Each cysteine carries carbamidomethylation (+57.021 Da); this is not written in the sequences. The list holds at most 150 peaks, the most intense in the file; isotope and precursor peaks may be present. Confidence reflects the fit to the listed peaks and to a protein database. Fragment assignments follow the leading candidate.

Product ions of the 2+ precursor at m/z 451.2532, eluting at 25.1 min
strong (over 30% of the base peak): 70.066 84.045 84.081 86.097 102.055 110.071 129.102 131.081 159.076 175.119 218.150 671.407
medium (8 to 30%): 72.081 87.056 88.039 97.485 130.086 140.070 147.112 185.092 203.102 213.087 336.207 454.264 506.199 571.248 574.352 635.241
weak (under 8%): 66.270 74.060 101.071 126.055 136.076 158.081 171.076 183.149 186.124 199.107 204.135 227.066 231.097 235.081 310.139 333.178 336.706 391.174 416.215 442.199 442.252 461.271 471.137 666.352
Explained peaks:
147.112,y1 +K
218.150,y2 +A
333.178,y3 +D
461.271,y4 +K
574.352,y5 +L
671.407,y6 +P
336.207,y6^2
231.097,b2 +ET
129.102,y1-18
130.086,y1-17
213.087,b2-18
310.139,b3-18
666.352,b6-18
102.055,a1
203.102,a2
442.252,precursor-18^2
454.264,int(PLKD)
70.066,immonium P
74.060,immonium T
84.045,immonium E-18
84.081,immonium K-17
86.097,immonium L/I
88.039,immonium D
336.706,y6^2 iso1
ID: ETPLKDAK
Confidence: very high
Other possibilities: n/a
PTMs: none
Elemental formula: C39H68N10O14
Calculated monoisotopic mass: 900.4916 Da
Precursor error: +0.2 ppm
Backbone bonds with an ion: 6 of 7
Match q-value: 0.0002
Protein match: Microtubule-associated protein 1B (Map1b, P14873)
Neutral mass: 900.492 Da
Stretches of unproven order: E1-T2

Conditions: Species sampled: Mus musculus. Protease for the digest: trypsin. Acquisition: HCD on Q Exactive.